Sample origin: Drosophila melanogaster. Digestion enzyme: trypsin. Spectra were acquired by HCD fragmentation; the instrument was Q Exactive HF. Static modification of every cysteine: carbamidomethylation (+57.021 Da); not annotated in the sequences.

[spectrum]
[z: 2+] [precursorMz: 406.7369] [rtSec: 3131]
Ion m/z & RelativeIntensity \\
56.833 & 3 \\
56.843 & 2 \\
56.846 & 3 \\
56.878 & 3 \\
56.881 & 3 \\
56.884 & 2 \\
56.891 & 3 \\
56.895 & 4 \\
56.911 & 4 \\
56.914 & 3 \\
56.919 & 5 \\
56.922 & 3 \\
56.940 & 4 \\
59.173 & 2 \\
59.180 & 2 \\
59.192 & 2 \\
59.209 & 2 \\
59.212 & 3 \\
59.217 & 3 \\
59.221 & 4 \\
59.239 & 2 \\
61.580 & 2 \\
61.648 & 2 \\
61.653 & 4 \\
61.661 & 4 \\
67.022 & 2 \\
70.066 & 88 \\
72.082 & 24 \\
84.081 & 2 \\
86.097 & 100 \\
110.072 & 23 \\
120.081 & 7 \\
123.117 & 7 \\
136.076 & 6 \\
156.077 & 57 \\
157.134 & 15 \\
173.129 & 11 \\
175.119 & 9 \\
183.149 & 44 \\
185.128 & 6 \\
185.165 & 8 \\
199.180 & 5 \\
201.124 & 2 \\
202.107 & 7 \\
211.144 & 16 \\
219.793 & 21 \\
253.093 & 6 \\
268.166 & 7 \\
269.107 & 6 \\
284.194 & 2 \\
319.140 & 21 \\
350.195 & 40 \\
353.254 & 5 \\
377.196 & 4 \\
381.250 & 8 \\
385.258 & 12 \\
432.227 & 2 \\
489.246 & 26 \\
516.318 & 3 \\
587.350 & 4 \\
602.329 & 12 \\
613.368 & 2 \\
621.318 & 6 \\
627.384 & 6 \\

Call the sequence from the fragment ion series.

The precursor sits at m/z 406.7369 with charge 2+, so the neutral mass is 811.459 Da.

y ions in order from the C-terminus, measured from water plus a proton (19.018):
y1 156.077: +137.059 = H
y2 319.140: +163.063 = Y
y3 432.227: +113.087 = L/I
y4 489.246: +57.019 = G
y5 602.329: +113.083 = L/I
Gap between the last y ion and the whole peptide (MH+): 210.14 = a gap that may be L/I + P (this step gives no order)

b ladder as read from the N-terminus, with a proton (1.007) as the base:
b2 211.144: +210.137 = a gap that may be L/I + P (this step gives no order)
b4 381.250: +170.106 = a gap that may be A + V, or G + L/I (this step gives no order)
Last b ion to MH+ minus water: 413.21 = residues left unassigned

Result: <210.137>LGLYH, incomplete where a mass is shown. Leu and Ile weigh the same, so both are written L.

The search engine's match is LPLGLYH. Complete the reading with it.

LP weighs 210.137, for the gap of 210.137.
Total: 811.459 Da calculated, 811.459 Da from the precursor.

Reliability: high
Interpreted peaks: {"70.07": "immonium P", "86.10": "immonium L/I", "110.07": "immonium H", "136.08": "immonium Y", "156.08": "y(1)+", "183.15": "a(2)+", "211.14": "b(2)+", "268.17": "int PLG", "319.14": "y(2)+", "350.20": "y(6)++", "353.25": "a(4)+", "381.25": "b(4)+", "432.23": "y(3)+", "489.25": "y(4)+", "602.33": "y(5)+"}